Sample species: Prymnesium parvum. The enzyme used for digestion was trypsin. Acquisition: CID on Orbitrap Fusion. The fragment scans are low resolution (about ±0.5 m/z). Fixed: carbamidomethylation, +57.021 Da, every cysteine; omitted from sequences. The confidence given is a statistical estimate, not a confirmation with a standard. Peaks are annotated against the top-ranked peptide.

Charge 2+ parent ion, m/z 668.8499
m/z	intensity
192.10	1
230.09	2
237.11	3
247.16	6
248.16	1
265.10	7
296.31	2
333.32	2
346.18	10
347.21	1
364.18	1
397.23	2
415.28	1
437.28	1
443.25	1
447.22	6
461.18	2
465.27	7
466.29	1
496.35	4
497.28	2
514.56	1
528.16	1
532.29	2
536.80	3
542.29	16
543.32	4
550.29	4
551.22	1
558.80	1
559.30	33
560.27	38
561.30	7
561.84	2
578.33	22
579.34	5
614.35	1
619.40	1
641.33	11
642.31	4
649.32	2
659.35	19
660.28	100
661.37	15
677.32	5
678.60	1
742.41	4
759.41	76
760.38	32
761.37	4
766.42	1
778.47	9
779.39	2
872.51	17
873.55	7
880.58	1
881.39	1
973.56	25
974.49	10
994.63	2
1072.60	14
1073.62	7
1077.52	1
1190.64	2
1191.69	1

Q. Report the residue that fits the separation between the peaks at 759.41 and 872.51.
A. It works out to 113.10, which fits leucine or isoleucine (L/I) (residue mass 113.08).

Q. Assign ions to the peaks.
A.
237.11  a2
247.16  b2-H2O
265.10  b2
346.18  b3-H2O
447.22  b4-H2O
465.27  b4
466.29  b4 isotope
536.80  y10++
542.29  y5-NH3
543.32  y5-NH3 isotope
550.29  a5
559.30  y5
560.27  b5-H2O
578.33  b5
579.34  b5 isotope
659.35  b6-H2O
677.32  b6
742.41  y7-NH3
759.41  y7
760.38  y7 isotope
778.47  b7
779.39  b7 isotope
872.51  y8
873.55  y8 isotope
973.56  y9
974.49  y9 isotope
1072.60  y10
1073.62  y10 isotope
1190.64  b11
1191.69  b11 isotope

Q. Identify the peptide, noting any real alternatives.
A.
1. YTVTLVTPEGEK, 99%

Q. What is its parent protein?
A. Ferredoxin (AB1Y20_021597, A0AB34JKM0), residues 94 to 105.